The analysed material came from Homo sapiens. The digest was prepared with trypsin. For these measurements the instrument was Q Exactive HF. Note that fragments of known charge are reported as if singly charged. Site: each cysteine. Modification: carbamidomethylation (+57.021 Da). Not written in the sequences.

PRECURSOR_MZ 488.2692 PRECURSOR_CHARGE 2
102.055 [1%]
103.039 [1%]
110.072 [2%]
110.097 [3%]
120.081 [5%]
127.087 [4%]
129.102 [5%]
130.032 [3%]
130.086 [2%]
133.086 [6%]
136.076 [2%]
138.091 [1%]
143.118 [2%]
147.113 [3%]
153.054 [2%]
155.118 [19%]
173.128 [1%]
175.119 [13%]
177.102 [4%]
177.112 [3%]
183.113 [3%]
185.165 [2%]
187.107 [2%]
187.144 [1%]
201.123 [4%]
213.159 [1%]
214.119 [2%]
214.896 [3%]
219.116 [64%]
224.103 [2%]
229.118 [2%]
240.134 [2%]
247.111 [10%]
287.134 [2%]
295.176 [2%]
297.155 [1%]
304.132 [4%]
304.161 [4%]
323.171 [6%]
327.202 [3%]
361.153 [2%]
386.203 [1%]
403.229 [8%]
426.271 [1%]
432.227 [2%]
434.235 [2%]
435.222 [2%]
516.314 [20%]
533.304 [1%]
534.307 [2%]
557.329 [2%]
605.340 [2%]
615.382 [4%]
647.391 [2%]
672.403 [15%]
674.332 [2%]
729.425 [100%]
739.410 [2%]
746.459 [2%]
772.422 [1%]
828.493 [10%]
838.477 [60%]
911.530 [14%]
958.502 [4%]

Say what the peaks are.
  102.055 immonium E
  175.119 y(1)
  183.113 b(2)-CH4SO
  185.165 VL-CO internal
  201.123 VE-CO internal
  213.159 VL internal
  214.119 VGG internal
  219.116 a(2)
  229.118 VE internal
  240.134 b(3)-CH4SO
  247.111 b(2)
  287.134 y(2)-NH3
  297.155 b(4)-CH4SO
  304.132 b(3)
  304.161 y(2)
  327.202 GGVL internal
  361.153 b(4)
  386.203 y(3)-NH3
  403.229 y(3)
  516.314 y(4)
  615.382 y(5)
  672.403 y(6)
  729.425 y(7)
  828.493 y(8)

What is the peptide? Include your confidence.
1. M(ox)VGGVLVER, probability 99%